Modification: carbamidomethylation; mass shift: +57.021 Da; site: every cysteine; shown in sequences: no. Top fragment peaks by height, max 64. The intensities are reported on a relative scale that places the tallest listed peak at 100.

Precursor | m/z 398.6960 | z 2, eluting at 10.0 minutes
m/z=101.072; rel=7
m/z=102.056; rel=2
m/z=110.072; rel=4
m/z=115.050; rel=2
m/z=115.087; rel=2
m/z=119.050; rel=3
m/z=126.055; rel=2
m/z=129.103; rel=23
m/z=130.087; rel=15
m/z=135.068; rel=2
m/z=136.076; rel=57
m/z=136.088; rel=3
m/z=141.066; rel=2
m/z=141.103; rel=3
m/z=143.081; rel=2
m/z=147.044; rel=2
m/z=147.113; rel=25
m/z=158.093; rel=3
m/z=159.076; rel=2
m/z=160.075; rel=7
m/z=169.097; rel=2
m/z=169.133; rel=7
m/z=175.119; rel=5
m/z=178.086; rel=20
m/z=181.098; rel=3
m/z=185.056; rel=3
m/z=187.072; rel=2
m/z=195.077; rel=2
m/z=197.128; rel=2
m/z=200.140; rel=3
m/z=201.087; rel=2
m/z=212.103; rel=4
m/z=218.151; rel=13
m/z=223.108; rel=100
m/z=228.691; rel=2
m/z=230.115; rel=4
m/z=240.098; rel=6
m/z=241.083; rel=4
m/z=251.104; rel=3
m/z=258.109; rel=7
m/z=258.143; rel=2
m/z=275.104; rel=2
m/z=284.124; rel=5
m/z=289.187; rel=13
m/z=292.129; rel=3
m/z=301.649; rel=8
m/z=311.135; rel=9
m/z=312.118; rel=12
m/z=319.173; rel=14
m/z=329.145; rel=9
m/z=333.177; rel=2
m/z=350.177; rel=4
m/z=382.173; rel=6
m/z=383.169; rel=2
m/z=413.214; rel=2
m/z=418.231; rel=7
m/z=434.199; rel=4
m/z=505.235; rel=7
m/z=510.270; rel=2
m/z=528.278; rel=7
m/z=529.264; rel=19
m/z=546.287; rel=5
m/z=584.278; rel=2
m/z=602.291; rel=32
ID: SYQEAAK, 0.99
Modified residues: none
From protein: Dipeptidase B, isoform A (Dip-B, Q9VFQ9)
Residues: 83-89
Taxon: Drosophila melanogaster
Peak labels:
imm(Q): 101.072
imm(E): 102.056
internal AA-CO: 115.087
y1-H2O: 129.103
y1-NH3: 130.087
imm(Y): 136.076
internal AA: 143.081
y1: 147.113
y2-H2O: 200.140
internal EA: 201.087
y2: 218.151
a2: 223.108
internal QE-CO: 230.115
internal QE-H2O: 240.098
b2: 251.104
internal QE: 258.109
y3: 289.187
internal YQ: 292.129
internal QEA-H2O: 311.135
internal QEA: 329.145
y4: 418.231
y5-H2O: 528.278
y5-NH3: 529.264
y5: 546.287

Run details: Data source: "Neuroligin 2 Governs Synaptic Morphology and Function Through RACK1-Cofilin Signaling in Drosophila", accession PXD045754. Species sampled: Drosophila melanogaster. Experimental condition: extract: affinity pull-down. The protease here was trypsin. Mass spectrometer Q Exactive, fragmentation HCD.